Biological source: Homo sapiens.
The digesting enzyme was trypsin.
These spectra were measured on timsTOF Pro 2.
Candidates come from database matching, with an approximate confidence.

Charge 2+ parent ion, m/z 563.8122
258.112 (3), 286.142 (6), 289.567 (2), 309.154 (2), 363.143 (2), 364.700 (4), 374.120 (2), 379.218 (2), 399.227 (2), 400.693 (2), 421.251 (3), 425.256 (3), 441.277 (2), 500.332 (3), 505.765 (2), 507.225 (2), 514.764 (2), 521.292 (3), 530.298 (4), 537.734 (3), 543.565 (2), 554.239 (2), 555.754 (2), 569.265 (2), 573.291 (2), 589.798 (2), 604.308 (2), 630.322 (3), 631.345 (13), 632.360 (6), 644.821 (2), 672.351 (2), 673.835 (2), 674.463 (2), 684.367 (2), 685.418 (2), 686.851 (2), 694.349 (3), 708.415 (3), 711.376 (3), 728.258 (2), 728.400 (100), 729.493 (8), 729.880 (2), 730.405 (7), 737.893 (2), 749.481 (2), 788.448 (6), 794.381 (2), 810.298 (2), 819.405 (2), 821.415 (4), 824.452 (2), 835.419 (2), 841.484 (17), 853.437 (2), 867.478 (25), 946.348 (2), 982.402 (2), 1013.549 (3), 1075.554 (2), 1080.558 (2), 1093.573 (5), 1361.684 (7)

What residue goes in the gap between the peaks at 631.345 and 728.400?
Subtraction gives 97.055, which matches the residue mass of proline (P) (97.053).

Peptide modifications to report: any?
No, there is none to report.

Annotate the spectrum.
530.298 y5, 631.345 y6 +T, 728.400 y7 +P, 364.700 y7^2+, 841.484 y8 +L, 421.251 y8^2+, 286.142 b3 +DGL, 399.227 b4 +L, 824.452 b9, 711.376 y7-NH3

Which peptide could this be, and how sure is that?
DGLLPTGLGQR, probability 99%